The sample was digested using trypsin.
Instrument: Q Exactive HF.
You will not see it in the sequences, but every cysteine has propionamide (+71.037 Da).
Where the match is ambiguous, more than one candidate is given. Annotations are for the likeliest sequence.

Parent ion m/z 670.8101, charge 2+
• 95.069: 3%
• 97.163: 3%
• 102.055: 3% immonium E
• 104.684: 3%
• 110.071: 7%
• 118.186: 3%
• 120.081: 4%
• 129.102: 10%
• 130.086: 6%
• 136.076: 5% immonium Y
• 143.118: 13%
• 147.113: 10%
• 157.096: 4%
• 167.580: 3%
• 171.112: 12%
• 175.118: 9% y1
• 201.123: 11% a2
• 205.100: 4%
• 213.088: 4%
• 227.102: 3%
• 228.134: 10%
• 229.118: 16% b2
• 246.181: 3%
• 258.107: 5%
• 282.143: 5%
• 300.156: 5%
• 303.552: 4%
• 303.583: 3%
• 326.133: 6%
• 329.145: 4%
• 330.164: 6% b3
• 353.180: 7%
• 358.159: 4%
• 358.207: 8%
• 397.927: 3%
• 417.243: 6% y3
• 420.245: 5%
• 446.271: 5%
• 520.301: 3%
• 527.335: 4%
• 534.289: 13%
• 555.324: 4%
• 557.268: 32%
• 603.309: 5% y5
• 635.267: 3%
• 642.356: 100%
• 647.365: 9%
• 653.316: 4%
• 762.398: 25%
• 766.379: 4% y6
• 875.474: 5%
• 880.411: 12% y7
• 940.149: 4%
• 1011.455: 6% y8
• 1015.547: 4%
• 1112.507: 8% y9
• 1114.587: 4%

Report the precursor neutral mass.
First m/z − 1.00728, then × 2: 1339.606 Da.

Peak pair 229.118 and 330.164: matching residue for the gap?
The spacing of 101.046 matches threonine (T), whose residue mass is 101.048.

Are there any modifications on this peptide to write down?
No modification to report.

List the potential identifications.
VETMNYADIER (prob. 99%)

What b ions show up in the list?
b2 and b3.

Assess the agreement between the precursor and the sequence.
Theoretical m/z = 670.8112, thus error = -1.6 ppm.